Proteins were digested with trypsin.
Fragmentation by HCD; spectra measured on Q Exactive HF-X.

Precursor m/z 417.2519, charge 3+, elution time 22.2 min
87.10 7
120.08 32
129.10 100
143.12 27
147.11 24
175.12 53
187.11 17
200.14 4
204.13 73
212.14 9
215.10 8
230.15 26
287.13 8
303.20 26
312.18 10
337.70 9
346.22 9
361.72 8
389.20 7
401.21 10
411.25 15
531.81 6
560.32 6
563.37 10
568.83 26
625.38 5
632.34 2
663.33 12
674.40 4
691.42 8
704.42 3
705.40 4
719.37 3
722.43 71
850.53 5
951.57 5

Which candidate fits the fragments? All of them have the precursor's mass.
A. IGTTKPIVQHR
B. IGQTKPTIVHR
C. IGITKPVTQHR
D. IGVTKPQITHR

IGQTKPTIVHR, candidate B.

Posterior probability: 99%
Peak assignments: 175.12 y1; 312.18 y2; 411.25 y3; 722.43 y6; 361.72 y6++; 850.53 y7; 951.57 y8; 568.83 y10++; 704.42 y6-H2O; 705.40 y6-NH3; 560.32 y10-NH3++; 143.12 a2; 287.13 int. GQT